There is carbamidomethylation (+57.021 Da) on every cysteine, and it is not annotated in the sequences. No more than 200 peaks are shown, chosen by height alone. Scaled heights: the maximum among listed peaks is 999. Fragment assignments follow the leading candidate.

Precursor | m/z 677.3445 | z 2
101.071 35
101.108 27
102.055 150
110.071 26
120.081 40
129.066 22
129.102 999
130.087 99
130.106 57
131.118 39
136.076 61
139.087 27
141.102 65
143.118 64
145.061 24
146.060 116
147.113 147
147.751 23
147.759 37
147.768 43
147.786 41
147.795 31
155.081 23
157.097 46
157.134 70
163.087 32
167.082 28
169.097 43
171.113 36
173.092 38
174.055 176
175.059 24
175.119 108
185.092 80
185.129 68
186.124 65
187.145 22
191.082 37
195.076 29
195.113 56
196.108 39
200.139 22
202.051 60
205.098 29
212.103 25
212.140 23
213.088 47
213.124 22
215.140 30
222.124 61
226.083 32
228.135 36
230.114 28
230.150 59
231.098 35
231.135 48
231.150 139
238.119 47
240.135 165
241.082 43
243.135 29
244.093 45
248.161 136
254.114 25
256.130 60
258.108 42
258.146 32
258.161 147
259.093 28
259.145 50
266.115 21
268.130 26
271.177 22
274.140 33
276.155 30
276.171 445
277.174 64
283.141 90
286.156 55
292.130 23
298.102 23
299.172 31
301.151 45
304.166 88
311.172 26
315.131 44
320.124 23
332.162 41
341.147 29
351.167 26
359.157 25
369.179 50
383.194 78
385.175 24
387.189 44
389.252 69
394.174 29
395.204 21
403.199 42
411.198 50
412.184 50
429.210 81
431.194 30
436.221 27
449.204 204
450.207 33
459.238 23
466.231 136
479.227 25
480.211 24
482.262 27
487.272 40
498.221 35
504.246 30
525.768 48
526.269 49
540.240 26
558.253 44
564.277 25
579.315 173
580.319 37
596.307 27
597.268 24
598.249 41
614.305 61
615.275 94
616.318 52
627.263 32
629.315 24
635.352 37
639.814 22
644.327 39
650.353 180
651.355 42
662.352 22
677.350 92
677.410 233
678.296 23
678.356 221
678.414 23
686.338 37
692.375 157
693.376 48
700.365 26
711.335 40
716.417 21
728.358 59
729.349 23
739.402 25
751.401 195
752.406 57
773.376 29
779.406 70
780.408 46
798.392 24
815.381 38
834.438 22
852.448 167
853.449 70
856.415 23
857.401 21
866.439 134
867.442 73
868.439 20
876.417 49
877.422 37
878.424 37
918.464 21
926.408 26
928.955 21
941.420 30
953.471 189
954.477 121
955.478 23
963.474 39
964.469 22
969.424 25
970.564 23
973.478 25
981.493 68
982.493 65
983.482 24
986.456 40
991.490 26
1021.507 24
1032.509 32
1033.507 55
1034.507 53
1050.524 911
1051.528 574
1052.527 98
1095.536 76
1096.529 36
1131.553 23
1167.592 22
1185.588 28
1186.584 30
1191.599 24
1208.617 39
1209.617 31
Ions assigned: no assignments
Peptide: none found

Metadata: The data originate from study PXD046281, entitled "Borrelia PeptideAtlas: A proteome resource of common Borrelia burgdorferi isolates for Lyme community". This one is from Borreliella burgdorferi. Sample details: run type: fraction series; strain: B31-5A4; extract: total proteome, high pH reversed-phase fractionation; fraction: fraction 12.